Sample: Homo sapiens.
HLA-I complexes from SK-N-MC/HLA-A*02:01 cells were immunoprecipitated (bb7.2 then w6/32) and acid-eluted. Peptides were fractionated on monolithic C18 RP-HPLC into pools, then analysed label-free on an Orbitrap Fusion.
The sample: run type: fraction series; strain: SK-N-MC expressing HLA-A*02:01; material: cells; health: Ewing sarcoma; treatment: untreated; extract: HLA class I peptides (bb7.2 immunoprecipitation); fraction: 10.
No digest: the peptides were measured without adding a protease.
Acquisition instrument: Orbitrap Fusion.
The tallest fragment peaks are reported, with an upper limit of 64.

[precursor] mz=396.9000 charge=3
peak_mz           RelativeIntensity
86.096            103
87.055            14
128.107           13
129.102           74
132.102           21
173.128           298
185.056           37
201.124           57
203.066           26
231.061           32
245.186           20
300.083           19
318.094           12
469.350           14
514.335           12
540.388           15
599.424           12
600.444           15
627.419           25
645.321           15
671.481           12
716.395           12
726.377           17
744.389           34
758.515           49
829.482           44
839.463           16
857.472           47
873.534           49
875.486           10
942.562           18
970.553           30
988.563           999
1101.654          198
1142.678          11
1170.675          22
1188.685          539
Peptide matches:
1) SLDDSAKKVLL [99%]
Modified residues: none | Molecular formula: C52H93N13O18 | Calculated monoisotopic mass: 1187.6762 Da | Backbone bonds with an ion: 8 of 10 | Species: Homo sapiens | Observed mass: 1187.678 Da
Annotated peaks: {"86.096": "imm(L/I)", "132.102": "y1", "173.128": "a2", "185.056": "internal DS-H2O", "201.124": "b2", "203.066": "internal DS", "231.061": "internal DD", "245.186": "y2", "300.083": "internal DDS-H2O", "318.094": "internal DDS", "469.350": "internal KKVL", "600.444": "y5", "671.481": "y6", "758.515": "y7", "873.534": "y8", "970.553": "y9-H2O", "988.563": "y9", "1101.654": "y10", "1188.685": "precursor"}